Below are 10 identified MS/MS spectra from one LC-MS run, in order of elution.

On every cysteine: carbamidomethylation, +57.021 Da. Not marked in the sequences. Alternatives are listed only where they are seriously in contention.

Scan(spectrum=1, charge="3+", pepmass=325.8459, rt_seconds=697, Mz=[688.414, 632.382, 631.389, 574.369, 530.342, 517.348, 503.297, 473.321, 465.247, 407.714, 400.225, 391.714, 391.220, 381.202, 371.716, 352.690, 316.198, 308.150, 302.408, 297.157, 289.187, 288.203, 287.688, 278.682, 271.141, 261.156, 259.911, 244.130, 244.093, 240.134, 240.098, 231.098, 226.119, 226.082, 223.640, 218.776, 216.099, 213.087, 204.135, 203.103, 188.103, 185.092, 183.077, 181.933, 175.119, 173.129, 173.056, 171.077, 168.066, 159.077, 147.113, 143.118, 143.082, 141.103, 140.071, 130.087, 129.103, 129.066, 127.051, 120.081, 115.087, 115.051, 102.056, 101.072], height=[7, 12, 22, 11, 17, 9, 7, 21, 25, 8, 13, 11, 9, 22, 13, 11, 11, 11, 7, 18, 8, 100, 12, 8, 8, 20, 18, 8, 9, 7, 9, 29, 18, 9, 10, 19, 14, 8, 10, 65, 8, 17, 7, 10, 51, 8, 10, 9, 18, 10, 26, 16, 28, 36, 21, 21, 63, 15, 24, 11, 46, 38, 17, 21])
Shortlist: {"TENTK(gg)LR": 0.98}
Mods: a diglycine remnant of ubiquitin on K5; Mass error: +1.4 ppm
Annotation:
mz,ion
102.056,immonium E
175.119,y1
203.103,a2
213.087,b2-H2O
231.098,b2
288.203,y2
316.198,y4++
530.342,y3
631.389,y4

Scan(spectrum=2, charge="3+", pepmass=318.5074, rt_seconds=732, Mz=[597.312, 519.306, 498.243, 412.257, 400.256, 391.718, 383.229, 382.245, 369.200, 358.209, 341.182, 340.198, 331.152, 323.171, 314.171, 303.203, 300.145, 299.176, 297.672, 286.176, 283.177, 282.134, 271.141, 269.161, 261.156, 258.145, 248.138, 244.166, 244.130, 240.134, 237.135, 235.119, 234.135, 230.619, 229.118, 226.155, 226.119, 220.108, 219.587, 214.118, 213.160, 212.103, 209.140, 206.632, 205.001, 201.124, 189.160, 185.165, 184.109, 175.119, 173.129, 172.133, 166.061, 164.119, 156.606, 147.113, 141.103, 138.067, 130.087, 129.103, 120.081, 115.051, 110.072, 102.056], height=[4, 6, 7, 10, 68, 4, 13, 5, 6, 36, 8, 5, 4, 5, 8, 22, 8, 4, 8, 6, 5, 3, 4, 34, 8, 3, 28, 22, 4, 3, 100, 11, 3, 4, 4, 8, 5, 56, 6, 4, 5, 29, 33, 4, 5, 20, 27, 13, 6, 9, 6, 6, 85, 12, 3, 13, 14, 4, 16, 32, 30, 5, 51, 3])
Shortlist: {"K(gg)PSDPAPK": 0.85, "KPSDPAPK(gg)": 0.05}
Mods: a diglycine remnant of ubiquitin on K1; Mass error: +2.7 ppm
Annotation under the best match:
mz,ion
129.103,y1-H2O
130.087,y1-NH3
147.113,y1
206.632,y4++
214.118,b3++
226.155,y2-H2O
244.166,y2
323.171,b2-NH3
340.198,b2
412.257,y4

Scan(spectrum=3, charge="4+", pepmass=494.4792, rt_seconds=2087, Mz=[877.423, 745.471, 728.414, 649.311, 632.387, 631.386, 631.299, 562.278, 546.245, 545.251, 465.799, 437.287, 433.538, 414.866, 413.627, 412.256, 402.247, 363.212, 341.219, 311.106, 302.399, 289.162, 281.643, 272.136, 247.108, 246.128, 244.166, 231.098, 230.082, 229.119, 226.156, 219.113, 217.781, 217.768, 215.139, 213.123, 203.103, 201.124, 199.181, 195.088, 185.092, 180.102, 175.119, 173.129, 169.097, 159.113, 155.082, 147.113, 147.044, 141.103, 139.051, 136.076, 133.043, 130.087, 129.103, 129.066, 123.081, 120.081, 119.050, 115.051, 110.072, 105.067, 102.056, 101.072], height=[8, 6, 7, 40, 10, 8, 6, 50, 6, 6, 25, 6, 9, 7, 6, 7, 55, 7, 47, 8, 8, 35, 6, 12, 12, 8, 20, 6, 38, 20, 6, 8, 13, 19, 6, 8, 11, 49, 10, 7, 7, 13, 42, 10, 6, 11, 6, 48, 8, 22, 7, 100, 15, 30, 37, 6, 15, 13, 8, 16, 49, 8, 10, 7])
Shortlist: {"YM(ox)DGHHVK(gg)DISCLNR": 0.99}
Mods: oxidation on M2 and a diglycine remnant of ubiquitin on K8; Mass error: +2.1 ppm
Annotation:
mz,ion
110.072,immonium H
133.043,immonium C(cam)
136.076,immonium Y
175.119,y1
247.108,b2-CH4SO
272.136,y2-NH3
281.643,y4++
289.162,y2
311.106,b2
402.247,y3
545.251,y4-NH3
562.278,y4
631.299,y5-H2O
649.311,y5
877.423,y7

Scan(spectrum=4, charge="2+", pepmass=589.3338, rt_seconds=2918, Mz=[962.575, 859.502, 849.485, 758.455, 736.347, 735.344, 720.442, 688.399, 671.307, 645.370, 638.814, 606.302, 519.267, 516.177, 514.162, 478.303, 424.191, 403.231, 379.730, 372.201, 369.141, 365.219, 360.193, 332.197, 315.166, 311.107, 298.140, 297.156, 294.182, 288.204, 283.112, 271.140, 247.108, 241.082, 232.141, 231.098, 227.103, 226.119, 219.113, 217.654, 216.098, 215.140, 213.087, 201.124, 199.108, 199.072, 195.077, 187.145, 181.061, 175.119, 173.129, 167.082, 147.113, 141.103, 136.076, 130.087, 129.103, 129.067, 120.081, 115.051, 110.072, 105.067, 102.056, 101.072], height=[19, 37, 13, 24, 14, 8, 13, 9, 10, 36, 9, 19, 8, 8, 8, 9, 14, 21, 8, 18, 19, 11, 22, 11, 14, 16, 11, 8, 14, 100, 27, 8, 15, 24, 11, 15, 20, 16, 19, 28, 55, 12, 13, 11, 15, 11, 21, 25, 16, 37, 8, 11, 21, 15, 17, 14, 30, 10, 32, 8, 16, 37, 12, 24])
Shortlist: {"SQLEK(gg)LAFK": 0.99}
Mods: a diglycine remnant of ubiquitin on K5; Mass error: +2.4 ppm
Annotation:
mz,ion
101.072,immonium Q
102.056,immonium E
120.081,immonium F
129.103,y1-H2O
130.087,y1-NH3
147.113,y1
199.072,b2-NH3
216.098,b2
294.182,y2
365.219,y3
478.303,y4
720.442,y5
849.485,y6
962.575,y7

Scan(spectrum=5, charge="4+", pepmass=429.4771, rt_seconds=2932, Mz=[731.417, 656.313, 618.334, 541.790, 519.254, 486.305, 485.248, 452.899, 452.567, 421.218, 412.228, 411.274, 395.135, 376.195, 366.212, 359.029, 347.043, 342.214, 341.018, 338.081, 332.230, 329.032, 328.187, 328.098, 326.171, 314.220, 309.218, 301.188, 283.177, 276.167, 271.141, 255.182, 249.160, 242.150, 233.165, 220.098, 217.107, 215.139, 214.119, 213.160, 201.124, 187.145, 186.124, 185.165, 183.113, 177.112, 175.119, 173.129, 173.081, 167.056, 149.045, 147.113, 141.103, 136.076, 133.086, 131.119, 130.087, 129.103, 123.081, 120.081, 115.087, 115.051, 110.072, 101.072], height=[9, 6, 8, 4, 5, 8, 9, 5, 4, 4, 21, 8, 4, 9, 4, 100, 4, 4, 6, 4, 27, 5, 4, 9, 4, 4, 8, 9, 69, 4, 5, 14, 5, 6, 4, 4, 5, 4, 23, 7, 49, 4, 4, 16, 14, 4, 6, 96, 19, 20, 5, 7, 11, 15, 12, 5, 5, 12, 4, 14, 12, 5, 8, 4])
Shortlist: {"EVLQYLAK(gg)HENTR": 0.90}
Mods: a diglycine remnant of ubiquitin on K8; Mass error: -0.3 ppm
Annotation:
mz,ion
101.072,immonium Q
110.072,immonium H
136.076,immonium Y
175.119,y1
201.124,a2
276.167,y2
485.248,y7++
519.254,y4
541.790,y8++
656.313,y5

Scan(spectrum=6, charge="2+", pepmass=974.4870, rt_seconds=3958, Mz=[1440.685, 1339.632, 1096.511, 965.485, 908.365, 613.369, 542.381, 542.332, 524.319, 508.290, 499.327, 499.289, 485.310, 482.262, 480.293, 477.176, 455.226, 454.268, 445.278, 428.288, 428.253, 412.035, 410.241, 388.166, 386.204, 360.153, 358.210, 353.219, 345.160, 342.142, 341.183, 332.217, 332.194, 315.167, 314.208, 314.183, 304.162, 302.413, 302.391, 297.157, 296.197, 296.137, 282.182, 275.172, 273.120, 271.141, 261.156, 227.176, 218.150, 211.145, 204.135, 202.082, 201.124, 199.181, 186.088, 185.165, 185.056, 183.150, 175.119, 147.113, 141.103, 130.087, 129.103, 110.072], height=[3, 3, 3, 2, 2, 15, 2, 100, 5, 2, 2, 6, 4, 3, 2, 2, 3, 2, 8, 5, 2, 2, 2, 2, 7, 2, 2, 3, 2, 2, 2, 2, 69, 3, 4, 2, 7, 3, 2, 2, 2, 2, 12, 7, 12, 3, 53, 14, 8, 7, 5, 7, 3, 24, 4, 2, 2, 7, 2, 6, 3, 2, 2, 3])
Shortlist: {"VLTGHTGSVLCLQYDER": 0.90}
Mods: only the fixed ones; Mass error: +3.8 ppm
Annotation:
mz,ion
110.072,immonium H
175.119,y1
185.165,a2
296.197,b3-H2O
304.162,y2
314.208,b3
353.219,b4-H2O
480.293,a5
508.290,b5
965.485,prec-H2O++
1096.511,y8
1339.632,y11
1440.685,y12

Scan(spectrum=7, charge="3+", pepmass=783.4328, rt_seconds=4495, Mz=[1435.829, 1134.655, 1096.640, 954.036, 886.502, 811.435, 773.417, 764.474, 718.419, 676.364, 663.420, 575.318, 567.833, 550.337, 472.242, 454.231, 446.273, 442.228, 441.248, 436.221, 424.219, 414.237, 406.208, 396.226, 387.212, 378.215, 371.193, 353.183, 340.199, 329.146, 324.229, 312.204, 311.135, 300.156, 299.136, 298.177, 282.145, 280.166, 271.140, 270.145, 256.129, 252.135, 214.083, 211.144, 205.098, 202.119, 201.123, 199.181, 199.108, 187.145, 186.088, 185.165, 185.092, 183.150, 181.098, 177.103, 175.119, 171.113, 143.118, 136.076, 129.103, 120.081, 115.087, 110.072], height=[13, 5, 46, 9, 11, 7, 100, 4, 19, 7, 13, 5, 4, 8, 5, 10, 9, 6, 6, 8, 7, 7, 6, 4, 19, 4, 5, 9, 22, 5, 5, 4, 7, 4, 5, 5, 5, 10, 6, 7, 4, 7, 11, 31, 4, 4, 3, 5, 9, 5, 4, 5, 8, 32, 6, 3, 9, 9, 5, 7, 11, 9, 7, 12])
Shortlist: {"GSSPLPTATTPK(gg)PLIPTEASIR": 0.90}
Mods: a diglycine remnant of ubiquitin on K12; Mass error: +0.8 ppm
Annotation:
mz,ion
171.113,internal-PT-CO
175.119,y1
181.098,internal-PT-H2O
183.150,internal-PL-CO
185.092,internal-SP
199.108,internal-PT
201.123,internal-SI
211.144,internal-PL
214.083,b3-H2O
252.135,internal-PTA-H2O
270.145,internal-PTA
280.166,internal-SPL-H2O
282.145,internal-TTP-H2O
298.177,internal-SPL
300.156,internal-TTP
311.135,b4-H2O
312.204,internal-PK(gg)-CO
324.229,internal-PLI
329.146,b4
340.199,internal-PK(gg)
371.193,internal-PTAT
387.212,y7++
414.237,a5
424.219,b5-H2O
441.248,internal-TPK(gg)
442.228,b5
446.273,y4
472.242,internal-PTATT
550.337,internal-PK(gg)PL
575.318,y5
663.420,internal-PK(gg)PLI
676.364,y6
718.419,y12++
773.417,y7
886.502,y8
954.036,y17++
1096.640,y10
1435.829,y12

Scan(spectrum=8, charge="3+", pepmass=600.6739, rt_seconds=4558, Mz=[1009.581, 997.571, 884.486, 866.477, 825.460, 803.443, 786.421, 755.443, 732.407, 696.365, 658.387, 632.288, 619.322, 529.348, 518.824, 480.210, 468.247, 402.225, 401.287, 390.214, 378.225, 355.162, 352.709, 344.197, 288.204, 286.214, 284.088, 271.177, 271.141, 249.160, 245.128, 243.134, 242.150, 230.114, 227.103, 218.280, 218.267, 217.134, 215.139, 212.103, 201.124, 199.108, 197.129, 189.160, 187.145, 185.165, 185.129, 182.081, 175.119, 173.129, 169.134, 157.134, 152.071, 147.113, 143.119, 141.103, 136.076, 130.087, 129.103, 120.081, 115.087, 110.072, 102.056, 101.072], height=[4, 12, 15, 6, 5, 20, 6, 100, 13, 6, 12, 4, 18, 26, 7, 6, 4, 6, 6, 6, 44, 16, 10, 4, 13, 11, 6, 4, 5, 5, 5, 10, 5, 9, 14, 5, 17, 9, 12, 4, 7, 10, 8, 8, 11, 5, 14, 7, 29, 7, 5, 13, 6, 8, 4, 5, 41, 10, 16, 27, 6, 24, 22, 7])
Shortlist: {"FK(gg)TQIALEPEQILR": 0.99}
Mods: a diglycine remnant of ubiquitin on K2; Mass error: +3.2 ppm
Annotation:
mz,ion
101.072,immonium Q
102.056,immonium E
120.081,immonium F
157.134,internal-IA-CO
175.119,y1
185.129,internal-IA
199.108,internal-EP-CO
212.103,internal-TQ-H2O
215.139,internal-LE-CO
227.103,internal-EP
230.114,internal-TQ
242.150,internal-QI
243.134,internal-LE
271.177,y2-NH3
288.204,y2
344.197,internal-K(gg)T
355.162,internal-PEQ
378.225,y6++
390.214,b2
401.287,y3
402.225,b6++
468.247,internal-PEQI
529.348,y4
619.322,b4
658.387,y5
732.407,b5
755.443,y6
786.421,b6-NH3
803.443,b6
866.477,y7-H2O
884.486,y7
997.571,y8

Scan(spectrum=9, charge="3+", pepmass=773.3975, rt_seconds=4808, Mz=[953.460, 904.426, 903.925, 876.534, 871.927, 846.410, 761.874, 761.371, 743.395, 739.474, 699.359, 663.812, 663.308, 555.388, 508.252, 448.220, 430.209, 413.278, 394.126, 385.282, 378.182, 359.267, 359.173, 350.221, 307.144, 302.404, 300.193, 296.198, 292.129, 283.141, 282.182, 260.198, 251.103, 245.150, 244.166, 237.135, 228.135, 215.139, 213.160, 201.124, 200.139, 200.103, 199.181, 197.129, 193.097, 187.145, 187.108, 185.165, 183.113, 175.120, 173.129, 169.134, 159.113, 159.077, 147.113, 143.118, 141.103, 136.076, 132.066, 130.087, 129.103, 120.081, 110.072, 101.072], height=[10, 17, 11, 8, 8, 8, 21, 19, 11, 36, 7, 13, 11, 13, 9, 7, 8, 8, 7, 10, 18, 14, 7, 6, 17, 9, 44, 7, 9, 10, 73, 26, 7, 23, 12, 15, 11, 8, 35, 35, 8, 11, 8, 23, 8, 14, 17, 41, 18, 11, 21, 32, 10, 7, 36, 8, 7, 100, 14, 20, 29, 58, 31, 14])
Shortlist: {"LSVLVDDYQM(ox)DFHPSPVVLK": 0.99}
Mods: oxidation on M10; Mass error: +1.8 ppm
Annotation:
mz,ion
101.072,immonium Q
110.072,immonium H
120.081,immonium F
129.103,y1-H2O
130.087,y1-NH3
136.076,immonium Y
147.113,y1
159.113,internal-SV-CO
169.134,internal-PV-CO
173.129,a2
183.113,b2-H2O
185.165,internal-VL-CO
187.108,internal-SV
197.129,internal-PV
201.124,b2
213.160,internal-VL
260.198,y2
282.182,b3-H2O
292.129,internal-YQ
296.198,internal-PVV
300.193,b3
359.267,y3
385.282,a4
394.126,internal-DDY
413.278,b4
555.388,y5
739.474,y7
846.410,y14++
871.927,y15-CH4SO++
876.534,y8
903.925,y15++
904.426,y15++ isotope
953.460,y16++

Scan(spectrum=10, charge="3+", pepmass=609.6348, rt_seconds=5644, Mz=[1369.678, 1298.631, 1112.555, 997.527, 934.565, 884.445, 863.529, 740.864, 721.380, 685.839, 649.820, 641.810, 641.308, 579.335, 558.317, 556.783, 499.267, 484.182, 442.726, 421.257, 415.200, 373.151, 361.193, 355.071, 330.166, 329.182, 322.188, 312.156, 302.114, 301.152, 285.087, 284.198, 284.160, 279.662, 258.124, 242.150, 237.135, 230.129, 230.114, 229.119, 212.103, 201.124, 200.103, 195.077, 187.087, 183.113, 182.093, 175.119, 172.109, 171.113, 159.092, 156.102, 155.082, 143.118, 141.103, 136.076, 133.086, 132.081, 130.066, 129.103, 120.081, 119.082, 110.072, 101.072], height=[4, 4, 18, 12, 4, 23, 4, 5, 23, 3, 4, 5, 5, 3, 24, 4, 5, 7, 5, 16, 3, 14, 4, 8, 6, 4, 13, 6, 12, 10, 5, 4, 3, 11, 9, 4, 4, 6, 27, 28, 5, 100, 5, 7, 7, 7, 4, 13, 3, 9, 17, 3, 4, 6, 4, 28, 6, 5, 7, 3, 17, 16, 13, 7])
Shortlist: {"DLTQAWDLYYHVFR": 0.99}
Mods: none; Mass error: +2.1 ppm
Annotation:
mz,ion
101.072,immonium Q
110.072,immonium H
120.081,immonium F
136.076,immonium Y
159.092,immonium W
172.109,internal-QA-CO
175.119,y1
200.103,internal-QA
201.124,a2
212.103,internal-TQ-H2O
229.119,b2
230.114,internal-TQ
230.129,internal-AW-CO
237.135,internal-HV
258.124,internal-AW
279.662,y4++
301.152,internal-TQA
302.114,internal-WD
312.156,b3-H2O
322.188,y2
330.166,b3
361.193,y5++
373.151,internal-AWD
415.200,internal-WDL
421.257,y3
442.726,y6++
499.267,y7++
556.783,y8++
558.317,y4
641.308,y9-NH3++
641.810,y9-NH3++ isotope
649.820,y9++
721.380,y5
884.445,y6
997.527,y7
1112.555,y8
1298.631,y9
1369.678,y10

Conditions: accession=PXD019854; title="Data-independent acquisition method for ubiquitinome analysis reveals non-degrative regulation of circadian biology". Organism of origin: Homo sapiens. Sample details: strain: U2OS; material: cells; treatment: MG132 (proteasome inhibitor); dose: 10 µM; time: 4 h; medium: DMEM with 10% fetal bovine serum; extract: diGly (K-ε-GG) antibody enrichment; fraction: pool P1. Peptides were generated by digestion with trypsin. Acquisition: HCD on Q Exactive.